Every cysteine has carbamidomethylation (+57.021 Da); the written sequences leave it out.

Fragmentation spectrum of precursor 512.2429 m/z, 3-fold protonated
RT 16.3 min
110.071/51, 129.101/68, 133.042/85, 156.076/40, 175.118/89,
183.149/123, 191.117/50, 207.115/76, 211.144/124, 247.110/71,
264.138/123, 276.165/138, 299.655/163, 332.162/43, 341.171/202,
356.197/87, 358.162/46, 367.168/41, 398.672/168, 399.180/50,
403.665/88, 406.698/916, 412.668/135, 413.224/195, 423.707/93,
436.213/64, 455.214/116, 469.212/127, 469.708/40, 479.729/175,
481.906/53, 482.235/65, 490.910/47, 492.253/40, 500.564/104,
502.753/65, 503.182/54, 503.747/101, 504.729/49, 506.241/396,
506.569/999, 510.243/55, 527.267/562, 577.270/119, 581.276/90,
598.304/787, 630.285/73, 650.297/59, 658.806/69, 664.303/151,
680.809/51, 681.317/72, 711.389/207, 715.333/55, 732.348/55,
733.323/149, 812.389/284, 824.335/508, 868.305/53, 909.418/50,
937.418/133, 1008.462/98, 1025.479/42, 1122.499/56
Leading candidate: AFRSDSCLANHTR
Confidence: secure, 99%
Chemical formula: C62H99N23O21S; Bonds covered: 10 of 12; Precursor neutral mass: 1533.707 Da; Order not fixed by the main ion series: R3-D5
Identified fragments: {"immonium H": 110.071, "immonium C(cam)": 133.042, "y1": 175.118, "a2": 191.117, "y3^2": 207.115, "y4^2": 264.138, "y2": 276.165, "y5^2": 299.655, "y6^2": 356.197, "b7-H2O^2": 403.665, "b7^2": 412.668, "y3": 413.224, "y7^2": 436.213, "b8^2": 469.212, "y8^2": 479.729, "b9^2": 504.729, "parent-H2O^3": 506.241, "parent-NH3^3": 506.569, "y4-NH3": 510.243, "y4": 527.267, "b5": 577.270, "y5-NH3": 581.276, "y5": 598.304, "b11^2": 630.285, "y11-NH3^2": 650.297, "y11^2": 658.806, "b6": 664.303, "b12^2": 680.809, "b12^2 isotope": 681.317, "y6": 711.389, "y12^2": 732.348, "b7": 824.335, "a8": 909.418, "b8": 937.418, "b9": 1008.462, "b10": 1122.499}

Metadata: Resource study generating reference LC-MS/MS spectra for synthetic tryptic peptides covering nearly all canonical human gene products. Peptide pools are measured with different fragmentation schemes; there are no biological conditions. Experimental condition: run type: standard. Fragmentation was done with HCD. The peptides are synthetic standards.